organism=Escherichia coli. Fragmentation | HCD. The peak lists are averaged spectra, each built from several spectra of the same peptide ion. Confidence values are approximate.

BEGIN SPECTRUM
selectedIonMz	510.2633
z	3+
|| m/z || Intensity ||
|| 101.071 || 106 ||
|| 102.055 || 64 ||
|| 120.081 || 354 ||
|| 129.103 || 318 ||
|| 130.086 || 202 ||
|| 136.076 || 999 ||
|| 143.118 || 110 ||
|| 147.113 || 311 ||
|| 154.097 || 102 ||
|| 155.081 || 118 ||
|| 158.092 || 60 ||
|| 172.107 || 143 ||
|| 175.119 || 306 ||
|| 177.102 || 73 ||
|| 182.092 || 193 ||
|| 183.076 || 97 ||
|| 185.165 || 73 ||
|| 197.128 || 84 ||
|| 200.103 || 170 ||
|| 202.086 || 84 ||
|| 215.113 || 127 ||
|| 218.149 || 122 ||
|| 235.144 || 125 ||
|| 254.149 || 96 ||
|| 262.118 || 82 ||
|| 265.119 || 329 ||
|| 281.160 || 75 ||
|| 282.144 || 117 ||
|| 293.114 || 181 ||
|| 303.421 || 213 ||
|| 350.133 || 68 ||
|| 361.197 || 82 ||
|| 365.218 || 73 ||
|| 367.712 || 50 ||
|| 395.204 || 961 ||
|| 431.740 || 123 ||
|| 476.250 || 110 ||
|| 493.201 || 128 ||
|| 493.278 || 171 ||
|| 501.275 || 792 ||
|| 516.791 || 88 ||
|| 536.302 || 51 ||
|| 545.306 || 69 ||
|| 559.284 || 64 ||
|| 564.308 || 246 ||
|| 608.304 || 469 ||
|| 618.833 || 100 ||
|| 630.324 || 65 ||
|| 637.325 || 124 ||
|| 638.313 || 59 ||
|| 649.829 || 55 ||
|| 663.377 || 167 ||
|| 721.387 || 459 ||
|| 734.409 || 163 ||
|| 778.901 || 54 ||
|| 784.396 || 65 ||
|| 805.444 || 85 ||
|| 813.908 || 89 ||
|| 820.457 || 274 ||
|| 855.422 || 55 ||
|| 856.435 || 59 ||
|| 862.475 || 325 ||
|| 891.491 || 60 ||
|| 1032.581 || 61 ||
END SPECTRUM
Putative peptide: YEGFGIGAAVSSSKR
Estimated probability: 99%
Runners-up: none
Modifications: none
Chemical formula: C67H105N19O22
Monoisotopic mass: 1527.7682 Da
Explained intensity: 36%
Bonds covered: 9 of 14
Order not fixed by the main ion series: Y1-E2, G5-I6, S11-K14
Peaks accounted for:
102.055  imm. E
120.081  imm. F
136.076  imm. Y
158.092  y_1-NH3
175.119  y_1
200.103  internal-GAA
262.118  internal-GFG
265.119  a_2
293.114  b_2
350.133  b_3
367.712  y_7++
431.740  y_9++
516.791  y_11++
564.308  y_5
618.833  y_13++
663.377  y_6
734.409  y_7
805.444  y_8
862.475  y_9
1032.581  y_11